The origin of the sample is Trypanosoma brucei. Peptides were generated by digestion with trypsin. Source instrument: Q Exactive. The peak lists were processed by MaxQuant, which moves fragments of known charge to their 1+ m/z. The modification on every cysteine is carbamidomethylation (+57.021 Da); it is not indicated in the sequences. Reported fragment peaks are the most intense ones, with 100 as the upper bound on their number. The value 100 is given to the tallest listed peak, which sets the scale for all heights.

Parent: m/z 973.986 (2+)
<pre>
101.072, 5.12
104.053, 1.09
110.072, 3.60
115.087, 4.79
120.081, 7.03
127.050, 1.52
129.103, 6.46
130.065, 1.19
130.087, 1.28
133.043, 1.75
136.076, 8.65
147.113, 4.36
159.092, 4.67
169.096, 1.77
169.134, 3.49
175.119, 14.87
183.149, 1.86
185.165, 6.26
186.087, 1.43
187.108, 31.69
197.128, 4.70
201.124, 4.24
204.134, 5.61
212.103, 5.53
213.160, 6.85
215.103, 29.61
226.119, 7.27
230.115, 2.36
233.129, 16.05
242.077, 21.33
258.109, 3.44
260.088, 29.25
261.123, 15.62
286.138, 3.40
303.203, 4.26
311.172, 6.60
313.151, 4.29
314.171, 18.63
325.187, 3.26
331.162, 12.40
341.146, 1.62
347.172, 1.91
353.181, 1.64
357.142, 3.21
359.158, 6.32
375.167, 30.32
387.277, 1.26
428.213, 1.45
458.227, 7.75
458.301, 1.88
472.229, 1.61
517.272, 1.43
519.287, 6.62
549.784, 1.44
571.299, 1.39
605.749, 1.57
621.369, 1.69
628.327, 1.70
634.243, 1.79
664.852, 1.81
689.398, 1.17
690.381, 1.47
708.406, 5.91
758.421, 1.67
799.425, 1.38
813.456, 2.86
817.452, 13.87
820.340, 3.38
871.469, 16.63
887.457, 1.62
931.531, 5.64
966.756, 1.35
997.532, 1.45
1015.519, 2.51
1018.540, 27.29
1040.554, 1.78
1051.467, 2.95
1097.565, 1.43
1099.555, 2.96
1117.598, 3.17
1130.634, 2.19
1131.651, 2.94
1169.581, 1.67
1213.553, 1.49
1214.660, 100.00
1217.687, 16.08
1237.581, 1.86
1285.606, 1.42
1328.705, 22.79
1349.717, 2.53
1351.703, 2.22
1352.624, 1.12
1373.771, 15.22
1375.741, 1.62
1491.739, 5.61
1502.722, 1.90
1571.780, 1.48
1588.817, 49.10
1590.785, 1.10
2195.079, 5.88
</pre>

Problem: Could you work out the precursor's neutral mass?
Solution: By the relation M = (m/z − 1.00728) × 2, M is 1945.957 Da.

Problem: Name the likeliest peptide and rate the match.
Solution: {"GSDVPYNPVFYSYALVR": "very high"}

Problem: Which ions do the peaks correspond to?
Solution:
  120.081 Imm-F
  127.050 b2-H2O
  136.076 Imm-Y
  169.134 internal-VP-CO
  175.119 y1
  185.165 internal-LV-CO
  187.108 internal-DV-CO
  197.128 internal-VP
  212.103 internal-NP
  213.160 internal-LV
  215.103 internal-DV
  233.129 internal-PY-CO
  242.077 b3-H2O
  260.088 b3
  261.123 internal-PY
  311.172 internal-NPV
  331.162 a4
  341.146 b4-H2O
  359.158 b4
  375.167 internal-PYN
  387.277 y3
  621.369 y5
  664.852 y11²⁺
  708.406 y6
  871.469 y7
  1018.540 y8
  1117.598 y9
  1214.660 y10
  1328.705 y11
  1571.780 y13-NH3
  1588.817 y13

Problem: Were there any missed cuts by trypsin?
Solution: Missed sites: 0.

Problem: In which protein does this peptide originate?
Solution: Aminopeptidase P1, putative (Tb03.30P12.1110, Q57ZA2), residues 201 to 217.

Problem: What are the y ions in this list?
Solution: y1, y3, y5, y6, y7, y8, y9, y10, y11 and y13.